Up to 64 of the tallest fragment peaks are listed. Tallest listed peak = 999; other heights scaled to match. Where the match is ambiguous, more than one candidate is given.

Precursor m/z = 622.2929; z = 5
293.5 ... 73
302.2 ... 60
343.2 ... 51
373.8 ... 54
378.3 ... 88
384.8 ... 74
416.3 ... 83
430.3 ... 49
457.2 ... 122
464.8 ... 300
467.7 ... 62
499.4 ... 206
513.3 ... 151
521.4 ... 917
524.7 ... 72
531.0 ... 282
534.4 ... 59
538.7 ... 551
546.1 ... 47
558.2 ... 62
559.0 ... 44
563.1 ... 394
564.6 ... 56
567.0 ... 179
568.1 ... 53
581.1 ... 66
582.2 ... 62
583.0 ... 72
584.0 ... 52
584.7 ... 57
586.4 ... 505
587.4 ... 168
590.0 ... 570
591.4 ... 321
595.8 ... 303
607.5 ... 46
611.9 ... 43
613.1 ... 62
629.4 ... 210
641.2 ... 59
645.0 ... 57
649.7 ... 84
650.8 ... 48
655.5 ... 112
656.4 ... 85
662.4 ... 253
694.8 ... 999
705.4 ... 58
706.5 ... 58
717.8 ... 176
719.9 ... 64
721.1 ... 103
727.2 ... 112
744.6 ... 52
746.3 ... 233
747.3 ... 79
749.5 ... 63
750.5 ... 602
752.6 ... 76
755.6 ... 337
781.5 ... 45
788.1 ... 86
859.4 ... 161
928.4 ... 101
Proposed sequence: (tmt)-LNEC(cam)IS(ph)PVANEM(ox)NHLPAHSHDLQR [confident]
Modifications: a TMT 6/10/11-plex tag on the N-terminus, carbamidomethylation on C4, phosphorylation on S6 and oxidation on M12
Molecular formula: C124[13C]4H205N39[15N]O44PS2
Monoisotopic mass: 3106.4317 Da
Error: -1.1 ppm
Explained intensity: 42%
Source protein: Nuclear autoantigen Sp-100 (SP100, P23497)
Taxon: Homo sapiens
Observed mass: 3106.428 Da
Order not shown by the fragments: A9-H18, S19-D21, L22-R24
Matched peaks: 343.2 b1 | 378.3 y6(2+) | 416.3 y3 | 457.2 b2 | 513.3 y4-18 or b7-98(2+) | 531.0 y9(2+) or y4 | 586.4 b3 | 587.4 b3+i | 629.4 y16(3+) | 662.4 y17(3+) | 694.8 y18(3+) | 746.3 b4 | 747.3 b4+i | 750.5 y19(3+) | 755.6 y6 or y20-98(3+) | 788.1 y20(3+) | 859.4 b5 | 928.4 b6-98

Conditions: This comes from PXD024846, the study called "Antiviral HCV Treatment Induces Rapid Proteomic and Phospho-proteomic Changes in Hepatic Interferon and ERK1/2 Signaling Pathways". Organism(s): Homo sapiens. The sample: material: liver biopsy; clinical group: chronic hepatitis C virus infection; treatment: before and after direct-acting antiviral therapy mixed in TMT plex. Run on Orbitrap Fusion. Fragment masses are of low resolution, good to about 0.5 m/z.